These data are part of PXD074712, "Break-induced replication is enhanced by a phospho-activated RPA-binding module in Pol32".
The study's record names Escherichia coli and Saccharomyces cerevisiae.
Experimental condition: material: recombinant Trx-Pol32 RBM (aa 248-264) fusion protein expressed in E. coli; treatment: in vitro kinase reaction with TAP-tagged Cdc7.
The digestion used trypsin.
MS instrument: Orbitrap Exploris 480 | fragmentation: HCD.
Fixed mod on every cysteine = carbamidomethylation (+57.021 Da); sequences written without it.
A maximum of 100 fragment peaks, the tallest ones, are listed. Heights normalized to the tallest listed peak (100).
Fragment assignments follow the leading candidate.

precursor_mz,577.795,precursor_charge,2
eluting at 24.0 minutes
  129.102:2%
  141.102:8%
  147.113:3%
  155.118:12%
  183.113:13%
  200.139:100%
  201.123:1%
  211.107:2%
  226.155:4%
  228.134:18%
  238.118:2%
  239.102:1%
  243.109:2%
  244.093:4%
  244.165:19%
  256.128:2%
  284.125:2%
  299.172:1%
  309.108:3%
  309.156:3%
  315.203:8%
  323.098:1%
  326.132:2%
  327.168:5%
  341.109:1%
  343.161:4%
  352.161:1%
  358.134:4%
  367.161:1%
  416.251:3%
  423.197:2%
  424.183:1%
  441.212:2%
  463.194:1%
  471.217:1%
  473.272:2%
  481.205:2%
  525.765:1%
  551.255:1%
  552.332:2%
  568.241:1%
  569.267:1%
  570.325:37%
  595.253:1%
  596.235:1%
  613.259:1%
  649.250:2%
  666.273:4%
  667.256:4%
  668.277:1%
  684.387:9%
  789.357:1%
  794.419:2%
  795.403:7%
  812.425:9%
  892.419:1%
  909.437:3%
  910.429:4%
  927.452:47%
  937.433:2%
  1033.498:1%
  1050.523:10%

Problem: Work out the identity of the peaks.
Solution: y1 +K at 147.113, y2 +P at 244.165, y3 +A at 315.203, y4 +T at 416.251, y5 +G at 473.272, y6 +P at 570.325, y8 +QN at 812.425, y9 +D at 927.452, b2 +NI at 228.134, b3 +D at 343.161, b4 +Q at 471.217, y1-H2O at 129.102, y2-H2O at 226.155, y8-H2O at 794.419, y8-NH3 at 795.403, y9-H2O at 909.437, y9-NH3 at 910.429, b2-NH3 at 211.107, b3-NH3 at 326.132, b5-NH3 at 568.241, a2 at 200.139, internal PGT-H2O at 238.118, internal QN at 243.109, internal DQ at 244.093, internal PGT at 256.128, internal PGTA at 327.168, internal DQN at 358.134

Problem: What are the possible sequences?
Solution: NIDQNPGTAPK
Chance of being right: 99%
Lower-ranked matches: none found

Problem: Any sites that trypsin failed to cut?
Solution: Count: 0.

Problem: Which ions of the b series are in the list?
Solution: b2, b3 and b4.

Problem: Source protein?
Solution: Thioredoxin 1 (trxA, P0AA27, Escherichia coli), residues 60 to 70.

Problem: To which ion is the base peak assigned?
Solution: Peak m/z 200.139 -> a2: the first 2 residues (NI), charge 1+, minus CO.